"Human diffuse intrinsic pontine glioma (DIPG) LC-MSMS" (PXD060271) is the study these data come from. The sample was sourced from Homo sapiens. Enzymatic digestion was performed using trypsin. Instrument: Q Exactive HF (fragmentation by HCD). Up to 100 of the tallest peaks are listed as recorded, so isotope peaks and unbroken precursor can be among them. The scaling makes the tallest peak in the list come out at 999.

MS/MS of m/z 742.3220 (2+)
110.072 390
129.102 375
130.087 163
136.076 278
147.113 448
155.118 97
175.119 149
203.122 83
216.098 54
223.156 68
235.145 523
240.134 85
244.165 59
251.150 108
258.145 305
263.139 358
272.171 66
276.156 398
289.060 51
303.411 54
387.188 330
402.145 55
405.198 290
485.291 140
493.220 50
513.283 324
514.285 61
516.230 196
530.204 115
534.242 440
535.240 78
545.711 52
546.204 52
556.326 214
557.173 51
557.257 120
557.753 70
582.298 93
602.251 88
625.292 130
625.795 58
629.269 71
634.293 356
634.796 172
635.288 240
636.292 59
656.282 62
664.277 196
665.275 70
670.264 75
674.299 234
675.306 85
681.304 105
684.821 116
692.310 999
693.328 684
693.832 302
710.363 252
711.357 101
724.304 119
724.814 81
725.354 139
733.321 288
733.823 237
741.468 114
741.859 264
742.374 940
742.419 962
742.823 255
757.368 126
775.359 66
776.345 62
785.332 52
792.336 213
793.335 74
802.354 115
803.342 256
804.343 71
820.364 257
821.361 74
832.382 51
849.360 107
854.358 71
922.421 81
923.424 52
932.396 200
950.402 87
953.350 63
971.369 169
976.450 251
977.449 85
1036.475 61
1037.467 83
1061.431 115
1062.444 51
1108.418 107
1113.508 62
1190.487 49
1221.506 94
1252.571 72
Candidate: YVLHC(triox)QGTEEEK - good
Mods: trioxidation on C5; Elemental formula: C61H94N16O25S; Calculated monoisotopic mass: 1482.6297 Da; Precursor mass error: -0.2 ppm; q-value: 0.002; Protein: Eukaryotic peptide chain release factor subunit 1 (ETF1, P62495); Residues: 331-342; Organism: Homo sapiens; Measured neutral mass: 1482.629 Da; Order not shown by the fragments: Y1-V2
Fragment matches:
- 110.072: imm(H)
- 129.102: y1-H2O+
- 130.087: y1-NH3+
- 136.076: imm(Y)
- 147.113: y1+
- 223.156: int LH-CO
- 235.145: a2+
- 251.150: int LH
- 258.145: y2-H2O+
- 263.139: b2+
- 276.156: y2+
- 289.060: int HC(triox)
- 387.188: y3-H2O+
- 402.145: int LHC(triox)
- 405.198: y3+
- 513.283: b4+
- 514.285: b4+ isotope
- 516.230: y4-H2O+
- 530.204: int LHC(triox)Q
- 534.242: y4+
- 535.240: y4+ isotope
- 545.711: y9-H2O++
- 546.204: y9-NH3++
- 602.251: y10-H2O++
- 635.288: y5+
- 636.292: y5+ isotope
- 664.277: b5+
- 665.275: b5+ isotope
- 674.299: y6-H2O+
- 675.306: y6-H2O+ isotope
- 692.310: y6+
- 733.321: prec-H2O++
- 733.823: prec-H2O++ isotope
- 792.336: b6+
- 793.335: b6+ isotope
- 802.354: y7-H2O+
- 803.342: y7-NH3+
- 804.343: y7-NH3+ isotope
- 820.364: y7+
- 821.361: a7+
- 849.360: b7+
- 932.396: b8-H2O+
- 950.402: b8+
- 953.350: y8-H2O+
- 971.369: y8+
- 1061.431: b9-H2O+
- 1108.418: y9+
- 1190.487: b10-H2O+
- 1221.506: y10+